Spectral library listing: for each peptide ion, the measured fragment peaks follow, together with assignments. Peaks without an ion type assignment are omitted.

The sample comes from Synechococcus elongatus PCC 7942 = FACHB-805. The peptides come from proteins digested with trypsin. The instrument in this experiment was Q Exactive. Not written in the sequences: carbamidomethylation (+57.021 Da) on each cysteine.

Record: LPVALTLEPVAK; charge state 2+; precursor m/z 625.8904
102.055 58 imm. E
129.102 216 y1-H2O
130.086 90 y1-NH3
143.118 60 internal-VA-CO
147.113 161 y1
157.133 86 internal-AL-CO
169.133 999 internal-PV-CO
171.113 54 internal-VA
183.149 517 a2
185.128 83 internal-AL
187.144 80 internal-LT-CO
197.128 652 internal-PV
200.139 116 y2-H2O
201.123 75 y2-NH3
211.144 581 b2
215.139 116 internal-LT
218.150 377 y2
243.134 67 internal-LE
268.165 822 internal-PVA
286.176 117 internal-ALT
292.201 60 b3-H2O
310.213 173 b3
317.219 64 y3
326.171 81 internal-EPV
344.181 83 internal-TLE
353.254 160 a4
381.249 317 b4
414.271 962 y4
482.298 64 internal-PVALT
525.302 127 y5-H2O
543.314 101 y5
656.396 120 y6
757.447 278 y7
870.528 205 y8
923.551 53 y9-H2O
941.565 376 y9
1040.634 126 y10
Estimated probability: 99%

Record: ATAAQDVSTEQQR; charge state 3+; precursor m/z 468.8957
101.071 433 imm. Q
102.055 208 imm. E
115.087 229 internal-AA-CO
143.081 230 internal-AA
145.097 630 a2
155.081 529 b2-H2O
158.092 123 y1-NH3
173.092 491 b2
175.119 580 y1
187.108 197 internal-VS
200.103 218 internal-AQ
226.118 523 b3-H2O
244.093 411 internal-QD
244.129 214 b3
271.139 120 internal-AAQ
286.150 130 y2-NH3
303.177 153 y2
315.130 299 internal-AQD
315.165 323 b4
386.166 234 internal-EQQ
431.236 572 y3
540.241 110 b6-H2O
542.266 67 y4-H2O
558.251 175 b6
560.278 507 y4
661.326 506 y5
748.357 999 y6
Estimated probability: 99%

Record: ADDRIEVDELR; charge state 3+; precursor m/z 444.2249
102.055 310 imm. E
112.087 164 imm. R-NH3
157.108 64 y1-H2O
158.092 235 y1-NH3
159.076 242 a2
175.119 723 y1
187.071 183 b2
215.139 126 internal-IE-CO
217.082 82 internal-DE-CO
243.134 119 internal-IE
245.077 142 internal-DE
271.176 169 y2-NH3
272.135 94 internal-DR
288.203 999 y2
387.161 116 internal-DDR
399.234 188 y3-H2O
417.245 520 y3
458.199 312 b4
514.262 242 y4-H2O
515.289 242 y8^2
532.273 705 y4
543.289 81 a5
564.293 61 y9-NH3^2
571.283 117 b5
572.801 562 y9^2
613.331 98 y5-H2O
621.309 90 y10-H2O^2
630.315 519 y10^2
631.343 320 y5
672.330 121 a6
700.325 402 b6
742.372 120 y6-H2O
760.382 178 y6
873.468 98 y7
Estimated probability: 99%

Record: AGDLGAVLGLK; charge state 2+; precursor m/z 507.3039
101.071 211 a2
129.066 534 b2
129.102 161 y1-H2O
130.086 128 y1-NH3
143.118 64 internal-LG-CO
147.113 272 y1
171.113 104 internal-LG
173.056 33 internal-GD
185.165 36 internal-VL-CO
201.123 373 internal-DL-CO
213.159 23 internal-VL
228.134 181 internal-GAV
229.119 70 internal-DL
242.150 70 internal-LGA
244.093 999 b3
260.197 106 y2
270.181 54 internal-VLG
284.197 25 internal-AVL
286.139 67 internal-GDL
317.218 406 y3
329.182 140 a4
341.218 80 internal-LGAV
357.177 54 b4
396.187 38 b5-H2O
414.197 36 b5
430.302 332 y4
529.370 165 y5
600.407 130 y6
657.429 766 y7
770.513 137 y8
885.542 76 y9
942.558 87 y10
Estimated probability: 99%

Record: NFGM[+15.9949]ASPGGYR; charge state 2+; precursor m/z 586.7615
120.081 999 imm. F
136.076 123 imm. Y
155.081 54 internal-PG
158.092 61 y1-NH3
175.119 231 y1
205.064 148 internal-GM[+15.9949]
205.097 38 internal-FG
212.102 66 internal-PGG
219.080 47 internal-M[+15.9949]A
234.124 978 a2
245.092 173 b2-NH3
262.118 396 b2
275.142 73 y5^2
276.101 47 internal-GM[+15.9949]A
302.114 74 b3-NH3
319.140 204 b3
352.132 41 internal-FGM[+15.9949]
375.165 37 internal-PGGY
395.204 33 y3
452.225 87 y4
466.175 34 b4
532.251 187 y5-NH3
549.278 863 y5
619.282 45 y6-NH3
636.310 436 y6
689.335 55 y7-H2O
707.346 556 y7
790.384 163 y8-CH4SO
847.404 822 y9-CH4SO
854.382 66 y8
911.403 276 y9
Estimated probability: 99%

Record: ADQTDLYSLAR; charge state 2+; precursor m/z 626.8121
101.071 976 imm. Q
112.087 62 imm. R-NH3
136.076 317 imm. Y
158.092 107 y1-NH3
159.076 402 a2
175.119 589 y1
185.128 51 internal-LA
187.071 447 b2
201.123 114 internal-SL
212.103 148 internal-QT-H2O
217.082 94 internal-TD
229.118 60 internal-DL
229.129 180 y2-NH3
230.113 98 internal-QT
244.093 290 internal-DQ
246.156 267 y2
287.134 58 a3
297.118 71 b3-H2O
315.130 203 b3
327.129 169 internal-DQT-H2O
330.165 70 internal-TDL
342.213 50 y3-NH3
345.141 111 internal-DQT
346.175 70 internal-LYS-H2O
359.240 213 y3
364.185 58 internal-LYS
398.166 54 b4-H2O
416.176 55 b4
429.244 83 y4-NH3
446.272 819 y4
524.774 244 y9-H2O^2
609.335 999 y5
722.418 903 y6
837.445 816 y7
920.482 100 y8-H2O
938.493 787 y8
1049.523 181 y9-NH3
1066.552 136 y9
Estimated probability: 99%